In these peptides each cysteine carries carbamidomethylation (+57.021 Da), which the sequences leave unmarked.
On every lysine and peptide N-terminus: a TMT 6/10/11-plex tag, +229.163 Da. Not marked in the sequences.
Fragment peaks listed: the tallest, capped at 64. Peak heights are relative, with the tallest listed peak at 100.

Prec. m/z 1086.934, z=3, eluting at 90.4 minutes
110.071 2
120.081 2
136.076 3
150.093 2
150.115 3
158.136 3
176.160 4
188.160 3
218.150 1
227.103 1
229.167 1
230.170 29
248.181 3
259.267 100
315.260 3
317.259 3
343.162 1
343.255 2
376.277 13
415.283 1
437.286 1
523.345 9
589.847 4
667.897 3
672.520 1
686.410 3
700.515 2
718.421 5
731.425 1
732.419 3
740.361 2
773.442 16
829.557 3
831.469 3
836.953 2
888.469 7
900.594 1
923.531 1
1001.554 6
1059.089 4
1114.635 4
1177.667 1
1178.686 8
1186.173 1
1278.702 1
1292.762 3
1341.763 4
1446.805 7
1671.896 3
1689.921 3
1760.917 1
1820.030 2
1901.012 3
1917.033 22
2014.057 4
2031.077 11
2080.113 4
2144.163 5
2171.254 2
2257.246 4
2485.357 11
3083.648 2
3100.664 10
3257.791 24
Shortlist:
1) IKEAYDREPELDNLLLDSYFK - 99%
Backbone bonds with an ion: 16 of 20
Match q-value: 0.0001
Protein match: 6-phosphogluconate dehydrogenase, NADP(+)-dependent, decarboxylating (gndA, P80859)
Position in protein: 375-395
Order not fixed by the main ion series: Y5-D6, P9-E10, L11-D12, N13-L14
Annotation: 230.170 is intact tag, 773.442 is y4, 376.277 is y1, 523.345 is y2, 1178.686 is b6, 888.469 is y5, 1446.805 is b8-NH3, 1001.554 is y6, 589.847 is b6^2+, 1114.635 is y7, 2014.057 is b13-H2O, 1341.763 is y9, 1901.012 is b12-NH3, 686.410 is y3, 1689.921 is b10, 829.557 is b3, 315.260 is a1, 732.419 is b8^2+, 136.076 is Y immonium, 667.897 is b7^2+, 700.515 is b2, 343.255 is b1, 836.953 is b10-NH3^2+, 120.081 is F immonium, 900.594 is b4, 1177.667 is b16-NH3^2+, 343.162 is LDN internal, 1186.173 is b16^2+, 415.283 is b3^2+, 672.520 is a2

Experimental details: Species: Bacillus subtilis PY79. Recorded for this sample: strain: PY79; material: mature spores; extract: high pH reversed-phase peptide fraction; fraction: 4. The proteins were cleaved with trypsin. The instrument was Orbitrap Fusion.